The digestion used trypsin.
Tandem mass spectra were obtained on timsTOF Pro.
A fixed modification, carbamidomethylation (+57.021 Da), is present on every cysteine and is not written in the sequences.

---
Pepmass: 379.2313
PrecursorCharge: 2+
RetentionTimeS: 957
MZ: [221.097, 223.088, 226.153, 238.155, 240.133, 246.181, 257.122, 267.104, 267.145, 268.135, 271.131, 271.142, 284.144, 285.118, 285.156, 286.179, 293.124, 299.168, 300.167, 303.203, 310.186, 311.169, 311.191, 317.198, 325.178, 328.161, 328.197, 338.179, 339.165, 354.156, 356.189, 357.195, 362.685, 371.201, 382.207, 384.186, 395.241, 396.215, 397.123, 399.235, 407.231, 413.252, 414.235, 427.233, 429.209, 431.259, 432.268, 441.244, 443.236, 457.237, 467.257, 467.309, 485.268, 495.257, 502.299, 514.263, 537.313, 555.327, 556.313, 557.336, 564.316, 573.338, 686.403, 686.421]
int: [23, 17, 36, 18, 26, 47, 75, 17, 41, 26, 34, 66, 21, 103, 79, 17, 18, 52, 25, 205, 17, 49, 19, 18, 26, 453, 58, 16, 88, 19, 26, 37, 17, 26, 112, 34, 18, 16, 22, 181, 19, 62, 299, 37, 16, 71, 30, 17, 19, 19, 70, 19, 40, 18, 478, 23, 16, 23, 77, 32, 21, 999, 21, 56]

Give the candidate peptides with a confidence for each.
ALAAQGVK (0.99)

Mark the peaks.
y_2 +VK: 246.181
y_3 +G: 303.203
y_4 +Q: 431.259
y_5 +A: 502.299
y_6 +A: 573.338
y_7 +L: 686.421
y_3-NH3: 286.179
y_4-H2O: 413.252
y_4-NH3: 414.235
y_5-NH3: 485.268
y_6-NH3: 556.313
b_3-H2O: 238.155
b_6-NH3: 495.257
internal-AQG: 257.122
internal-AAQ: 271.142
internal-QGV: 285.156
internal-AAQG: 328.161